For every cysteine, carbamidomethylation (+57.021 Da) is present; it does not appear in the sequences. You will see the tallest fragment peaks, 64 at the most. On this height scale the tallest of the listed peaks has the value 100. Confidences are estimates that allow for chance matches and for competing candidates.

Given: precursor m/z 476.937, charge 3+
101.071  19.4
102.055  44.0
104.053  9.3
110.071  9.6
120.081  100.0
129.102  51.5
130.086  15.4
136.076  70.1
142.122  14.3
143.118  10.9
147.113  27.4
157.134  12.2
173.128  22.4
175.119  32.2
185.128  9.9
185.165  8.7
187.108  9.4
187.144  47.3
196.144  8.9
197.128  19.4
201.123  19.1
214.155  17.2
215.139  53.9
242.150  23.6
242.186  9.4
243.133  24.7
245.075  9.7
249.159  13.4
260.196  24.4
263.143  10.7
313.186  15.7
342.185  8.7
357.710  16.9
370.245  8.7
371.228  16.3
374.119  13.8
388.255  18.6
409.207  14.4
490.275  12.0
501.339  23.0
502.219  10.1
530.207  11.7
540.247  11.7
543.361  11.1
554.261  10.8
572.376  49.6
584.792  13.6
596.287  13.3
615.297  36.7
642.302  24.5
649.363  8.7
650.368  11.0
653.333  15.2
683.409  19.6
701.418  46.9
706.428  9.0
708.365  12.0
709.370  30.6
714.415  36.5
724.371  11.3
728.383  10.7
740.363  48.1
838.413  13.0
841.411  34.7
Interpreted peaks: 147.113 -> y1 +K, 260.196 -> y2 +L, 388.255 -> y3 +Q, 501.339 -> y4 +L, 572.376 -> y5 +A, 701.418 -> y6 +E, 242.186 -> b2 +IK, 615.297 -> b5 +DEE, 728.383 -> b6 +I, 129.102 -> y1-H2O, 130.086 -> y1-NH3, 370.245 -> y3-H2O, 371.228 -> y3-NH3, 683.409 -> y6-H2O, 313.186 -> internal-ALQ, 374.119 -> internal-DEE, 101.071 -> imm(Q), 102.055 -> imm(E)
Peptide: IKDEEIEALQLK
Reliability: very strong, 99%
Modified residues: none; Formula: C63H109N15O22; Calculated monoisotopic mass: 1427.7872 Da; Share of listed intensity explained: 32%; Taxon: Giardia intestinalis; Precursor neutral mass: 1427.789 Da

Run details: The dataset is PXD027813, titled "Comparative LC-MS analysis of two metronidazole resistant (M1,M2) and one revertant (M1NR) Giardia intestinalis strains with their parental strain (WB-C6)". The analysed material came from Giardia lamblia ATCC 50803. Sample conditions: material: trophozoite cells; medium: TYI-S-33; strain: WB-C6; genotype: parental, metronidazole sensitive. The protease here was trypsin. Instrument = Q Exactive Plus; fragmentation = HCD.